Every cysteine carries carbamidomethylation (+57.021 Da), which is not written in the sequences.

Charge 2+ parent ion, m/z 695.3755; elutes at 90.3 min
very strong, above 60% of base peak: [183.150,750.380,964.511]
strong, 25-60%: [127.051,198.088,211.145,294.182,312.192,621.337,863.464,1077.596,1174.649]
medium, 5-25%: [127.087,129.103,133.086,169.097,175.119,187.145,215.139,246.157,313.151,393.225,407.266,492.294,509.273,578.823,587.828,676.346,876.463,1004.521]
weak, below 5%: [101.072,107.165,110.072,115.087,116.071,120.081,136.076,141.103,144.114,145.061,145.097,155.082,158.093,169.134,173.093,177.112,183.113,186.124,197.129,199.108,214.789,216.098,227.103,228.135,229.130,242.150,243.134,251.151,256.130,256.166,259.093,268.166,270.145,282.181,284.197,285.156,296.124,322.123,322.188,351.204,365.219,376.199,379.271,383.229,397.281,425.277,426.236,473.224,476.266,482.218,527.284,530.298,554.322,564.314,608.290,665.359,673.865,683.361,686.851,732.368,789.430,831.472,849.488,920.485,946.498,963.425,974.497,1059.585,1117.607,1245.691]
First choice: [+43.0058]-TAPLTIEEVFAR
Conf.: highly likely, 90%
Modifications: carbamylation on the N-terminus
Formula: C62H100N16O20
Precursor mass error: +4.7 ppm
Intensity explained: 77%
Bond coverage: 11 of 11
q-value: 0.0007
Source protein: Putative Outer membrane efflux protein (NITINOP_0492, A0A0S4KM01)
Residues: 34-45
Precursor neutral mass: 1388.736 Da
Fragment matches: y1 +R at 175.119, y2 +A at 246.157, y3 +F at 393.225, y4 +V at 492.294, y5 +E at 621.337, y6 +E at 750.380, y7 +I at 863.464, y8 +T at 964.511, y9 +L at 1077.596, y10 +P at 1174.649, y10++ at 587.828, y11 +A at 1245.691, b1 +[+43.0058]-T at 145.061, b2 +A at 216.098, b3 +P at 313.151, b4 +L at 426.236, b5 +T at 527.284, y1-NH3 at 158.093, y2-NH3 at 229.130, y3-NH3 at 376.199, y6-H2O at 732.368, y8-H2O at 946.498, y9-H2O at 1059.585, y9-H2O++ at 530.298, y10-H2O++ at 578.823, b2-H2O at 198.088, b5-H2O at 509.273, a3 at 285.156, int(AP-CO) at 141.103, int(AP) at 169.097, int(PL-CO) at 183.150, int(LT-CO) at 187.145, int(LT-H2O) at 197.129, int(PL) at 211.145, int(LT) at 215.139, int(IE) at 243.134, int(EE) at 259.093, int(APL) at 282.181, int(PLT-H2O) at 294.182, int(PLT) at 312.192, int(APLT) at 383.229, int(PLTI) at 425.277, int(TIEE) at 473.224, int(PLTIE) at 554.322, int(PLTIEE) at 683.361, immonium F at 120.081

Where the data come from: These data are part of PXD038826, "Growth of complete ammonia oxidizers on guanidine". The material is from Candidatus Nitrospira inopinata. The digesting enzyme was trypsin. Acquisition details: instrument Q Exactive HF, fragmentation HCD.